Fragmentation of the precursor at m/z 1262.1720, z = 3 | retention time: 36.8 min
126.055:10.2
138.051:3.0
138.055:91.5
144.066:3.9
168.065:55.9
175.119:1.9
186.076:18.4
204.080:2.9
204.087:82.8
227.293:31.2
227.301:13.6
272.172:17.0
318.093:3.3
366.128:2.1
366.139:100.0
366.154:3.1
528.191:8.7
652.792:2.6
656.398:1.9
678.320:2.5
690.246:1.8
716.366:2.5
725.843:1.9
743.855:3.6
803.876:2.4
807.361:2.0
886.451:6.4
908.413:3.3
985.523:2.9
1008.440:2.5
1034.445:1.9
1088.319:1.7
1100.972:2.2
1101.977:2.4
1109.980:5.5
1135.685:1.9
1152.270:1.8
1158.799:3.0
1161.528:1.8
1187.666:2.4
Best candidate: VAYSNDSANWTEYQDPR carrying about 1769 Da of N-glycan of unsettled composition
P(correct): 0.90
Neutral mass: 3783.494 Da
Marked peaks: HexNAc fragment oxonium 138.055; HexNAc fragment oxonium 144.066; HexNAc-2H2O oxonium 168.065; y1 175.119; HexNAc-H2O oxonium 186.076; HexNAc oxonium 204.087; y2 272.172; HexHexNAc oxonium 366.139; Hex2HexNAc oxonium 528.191; y5 678.320; y6 807.361; y7 908.413; Y0^2+ 1008.440; Y1^2+ 1109.980

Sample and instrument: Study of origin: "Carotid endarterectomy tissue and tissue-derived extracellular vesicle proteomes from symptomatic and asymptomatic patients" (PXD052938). Species of origin: Homo sapiens. The proteins had been digested by trypsin. MS/MS on Orbitrap Exploris 480, fragmentation by HCD.